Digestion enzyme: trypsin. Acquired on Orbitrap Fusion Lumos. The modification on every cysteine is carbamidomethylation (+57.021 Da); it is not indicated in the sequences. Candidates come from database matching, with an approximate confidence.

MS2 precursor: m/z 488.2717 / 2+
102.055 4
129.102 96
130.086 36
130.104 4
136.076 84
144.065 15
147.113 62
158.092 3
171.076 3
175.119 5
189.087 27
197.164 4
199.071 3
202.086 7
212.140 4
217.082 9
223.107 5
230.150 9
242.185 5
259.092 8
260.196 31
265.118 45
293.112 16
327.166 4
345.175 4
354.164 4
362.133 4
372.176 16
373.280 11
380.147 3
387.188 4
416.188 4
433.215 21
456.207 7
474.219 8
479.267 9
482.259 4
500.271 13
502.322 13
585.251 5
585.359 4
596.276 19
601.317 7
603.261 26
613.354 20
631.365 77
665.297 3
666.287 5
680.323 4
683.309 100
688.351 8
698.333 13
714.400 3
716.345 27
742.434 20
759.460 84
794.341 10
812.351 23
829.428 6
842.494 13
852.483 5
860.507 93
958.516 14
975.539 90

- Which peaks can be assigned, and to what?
  147.11,y1 +K
260.20,y2 +L
373.28,y3 +I
502.32,y4 +E
631.37,y5 +E
759.46,y6 +K
860.51,y7 +T
217.08,b2 +DT
345.18,b3 +K
474.22,b4 +E
603.26,b5 +E
716.35,b6 +I
829.43,b7 +L
129.10,y1-H2O
130.09,y1-NH3
242.19,y2-H2O
613.35,y5-H2O
742.43,y6-NH3
842.49,y7-H2O
199.07,b2-H2O
327.17,b3-H2O
456.21,b4-H2O
585.25,b5-H2O
698.33,b6-H2O
189.09,a2
688.35,a6
479.27,precursor-H2O++
975.54,precursor
212.14,internal TK-H2O
230.15,internal TK
259.09,internal EE
354.16,internal EEI-H2O
372.18,internal EEI
387.19,internal KEE
500.27,internal KEEI
102.06,Imm-E
130.10,y1-H2O isotope

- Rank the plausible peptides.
  1. DTKEEILK, high, 99%

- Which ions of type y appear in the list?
  y1, y2, y3, y4, y5, y6 and y7.

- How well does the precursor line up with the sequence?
  Error in ppm: +0.4 (calculated m/z 488.2715).

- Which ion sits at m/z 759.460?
  The signal at m/z 759.460 is annotated y6: the last 6 residues (KEEILK), charge 1+.